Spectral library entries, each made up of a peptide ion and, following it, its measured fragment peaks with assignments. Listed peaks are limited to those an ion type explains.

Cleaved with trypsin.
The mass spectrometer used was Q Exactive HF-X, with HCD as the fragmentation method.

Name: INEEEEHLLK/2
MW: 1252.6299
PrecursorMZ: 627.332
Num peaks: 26
110.073 17 immonium H
129.104 57 y1-H2O+
130.088 31 y1-NH3+
147.115 71 y1+
200.142 24 a2+
211.110 33 b2-NH3+
216.101 18 NE-CO internal
226.085 17 NE-H2O internal
228.137 78 b2+
244.096 45 NE internal
260.200 34 y2+
339.171 24 b3-H2O+
357.181 46 b3+
373.287 19 y3+
504.761 24 y8-H2O++
510.345 30 y4+
570.787 62 y9++
639.390 23 y5+
768.438 48 y6+
879.462 12 y7-H2O+
881.375 26 b7+
897.471 74 y7+
994.456 35 b8+
1008.507 20 y8-H2O+
1026.524 100 y8+
1140.563 76 y9+
Probability correct: 99%

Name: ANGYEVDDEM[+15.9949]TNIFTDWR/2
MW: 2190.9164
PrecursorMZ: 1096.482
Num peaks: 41
136.078 14 immonium Y
175.121 20 y1+
186.090 13 b2+
193.100 10 GY-CO internal
221.095 11 GY internal
225.100 5 b3-H2O+
243.111 27 b3+
293.117 8 YE internal
335.140 7 NGY internal
350.139 13 GYE internal
361.202 100 y2+
378.182 17 a4+
388.167 4 b4-H2O+
389.150 8 b4-NH3+
406.178 9 b4+
449.210 4 GYEV internal
464.182 6 NGYE internal
476.231 22 y3+
507.225 5 a5+
517.210 9 b5-H2O+
518.195 14 b5-NH3+
535.221 13 b5+
577.279 33 y4+
606.297 5 a6+
617.267 8 b6-NH3+
634.294 5 b6+
724.351 70 y5+
837.438 15 y6+
951.482 17 y7+
1052.531 20 y8+
1135.576 6 y9-CH4SO+
1199.566 11 y9+
1264.605 5 y10-CH4SO+
1328.614 9 y10+
1379.635 6 y11-CH4SO+
1443.639 11 y11+
1494.675 14 y12-CH4SO+
1558.670 25 y12+
1593.735 6 y13-CH4SO+
1657.740 13 y13+
1786.796 5 y14+
Probability correct: 99%

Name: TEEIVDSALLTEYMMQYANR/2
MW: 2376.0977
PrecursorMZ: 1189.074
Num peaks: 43
175.121 12 y1+
197.131 4 LT-H2O internal
203.105 12 a2+
215.143 7 LT internal
231.101 40 b2+
243.138 7 EI internal
259.098 6 EE internal
289.166 22 y2+
342.135 6 b3-H2O+
360.145 100 b3+
360.203 28 y3+
372.184 7 EEI internal
387.195 6 DSAL internal
445.236 16 a4+
455.221 7 b4-H2O+
457.237 6 EIVD internal
473.231 44 b4+
523.269 40 y4+
554.289 7 b5-H2O+
572.300 12 b5+
651.330 29 y5+
687.329 8 b6+
756.357 4 b7-H2O+
774.357 7 b7+
782.373 30 y6+
827.390 18 b8-H2O+
845.400 24 b8+
913.414 29 y7+
940.473 12 b9-H2O+
958.485 21 b9+
1053.565 6 b10-H2O+
1071.567 7 b10+
1076.480 45 y8+
1205.524 40 y9+
1306.573 90 y10+
1402.632 5 y11-NH3+
1419.659 61 y11+
1532.744 32 y12+
1603.788 13 y13+
1604.793 13 y13+ isotope
1690.815 14 y14+
1805.853 19 y15+
1904.929 7 y16+
Probability correct: 99%